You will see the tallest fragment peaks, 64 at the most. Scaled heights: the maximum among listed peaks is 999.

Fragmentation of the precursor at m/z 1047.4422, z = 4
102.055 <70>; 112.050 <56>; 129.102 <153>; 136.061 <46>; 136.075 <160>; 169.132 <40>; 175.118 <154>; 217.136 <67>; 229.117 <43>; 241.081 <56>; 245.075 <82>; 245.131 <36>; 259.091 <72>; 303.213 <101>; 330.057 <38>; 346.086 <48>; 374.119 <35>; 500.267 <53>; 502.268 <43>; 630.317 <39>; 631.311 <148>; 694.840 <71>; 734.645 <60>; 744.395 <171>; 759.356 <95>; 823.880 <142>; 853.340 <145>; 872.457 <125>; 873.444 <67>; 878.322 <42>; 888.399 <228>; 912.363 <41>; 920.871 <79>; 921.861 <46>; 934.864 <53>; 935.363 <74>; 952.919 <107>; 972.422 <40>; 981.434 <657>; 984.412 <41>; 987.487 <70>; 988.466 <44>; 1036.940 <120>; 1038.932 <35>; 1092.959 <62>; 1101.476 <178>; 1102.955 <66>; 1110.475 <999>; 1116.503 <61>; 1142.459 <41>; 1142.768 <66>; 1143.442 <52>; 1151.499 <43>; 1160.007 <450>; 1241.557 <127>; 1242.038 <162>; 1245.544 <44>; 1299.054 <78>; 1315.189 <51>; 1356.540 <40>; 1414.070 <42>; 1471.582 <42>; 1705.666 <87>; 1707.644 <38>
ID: LMKEEIQDEEDDDDYVEEGEEEEEEEEGGLRGEKR - confident
Modified residues: none | Bond coverage: 22 of 34 | Source protein: Acidic leucine-rich nuclear phosphoprotein 32 family member E (ANP32E, Q9BTT0) | Precursor neutral mass: 4185.740 Da
Annotation: 102.055 is imm(E) | 136.075 is imm(Y) | 175.118 is y1+ | 217.136 is a2+ | 229.117 is int VE | 241.081 is int EE-H2O | 245.075 is int DE | 245.131 is b2+ | 259.091 is int EE | 303.213 is y2+ | 346.086 is int DDD | 374.119 is int DEE | 500.267 is int KEEI | 502.268 is b4+ | 630.317 is y11++ | 631.311 is b5+ | 694.840 is y12++ | 744.395 is b6+ | 759.356 is y13++ | 823.880 is y14++ | 853.340 is b14++ | 872.457 is b7+ | 888.399 is y15++ | 934.864 is b15++ | 935.363 is b15++ isotope | 952.919 is y16++ | 972.422 is y17-H2O++ | 981.434 is y17++ | 984.412 is b16++ | 987.487 is b8+ | 1036.940 is y18-H2O++ | 1101.476 is y19-H2O++ | 1110.475 is y19++ | 1116.503 is b9+ | 1151.499 is y20-NH3++ | 1160.007 is y20++ | 1241.557 is y21++ | 1245.544 is b10+ | 1299.054 is y22++ | 1414.070 is y24++ | 1471.582 is y25++ | 1705.666 is b14+

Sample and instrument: In terms of species, the sample is from Homo sapiens. Sample conditions: extract: whole proteome; method: triplex SILAC (light/medium/heavy), basic reversed-phase fractionation, Q Exactive; silac mix: light lenalidomide 1 uM, medium lenalidomide 10 uM, heavy DMSO; fraction: A. Precursors were fragmented using HCD.